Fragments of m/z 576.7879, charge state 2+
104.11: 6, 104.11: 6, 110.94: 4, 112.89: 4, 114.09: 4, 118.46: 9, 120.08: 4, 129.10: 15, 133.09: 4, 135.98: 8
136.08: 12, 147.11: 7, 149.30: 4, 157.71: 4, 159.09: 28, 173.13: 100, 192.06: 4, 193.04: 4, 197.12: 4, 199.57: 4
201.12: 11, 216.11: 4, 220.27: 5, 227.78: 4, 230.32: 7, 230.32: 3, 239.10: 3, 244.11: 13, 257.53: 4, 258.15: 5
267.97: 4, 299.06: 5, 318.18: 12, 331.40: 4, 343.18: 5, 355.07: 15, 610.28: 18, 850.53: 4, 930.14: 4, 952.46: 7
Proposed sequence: SLGWVYEGNK - 98%
Theoretical neutral mass: 1151.5611 Da; Mass error: +0.1 ppm; Intensity explained: 64%; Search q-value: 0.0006; Species: Mus musculus; Precursor neutral mass: 1151.561 Da
Peak labels:
129.10	y1-H2O
136.08	imm Y
147.11	y1
159.09	imm W
173.13	a2
201.12	b2
216.11	int(GW-CO)
244.11	int(GW)
258.15	b3
318.18	y3
343.18	int(GWV)
610.28	y5
952.46	y8

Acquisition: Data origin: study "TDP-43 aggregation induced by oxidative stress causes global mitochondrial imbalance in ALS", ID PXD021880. Organism(s): Mus musculus. Proteolysis was carried out with trypsin. The peptides were measured on Q Exactive HF. Note that fragments of known charge are reported as if singly charged.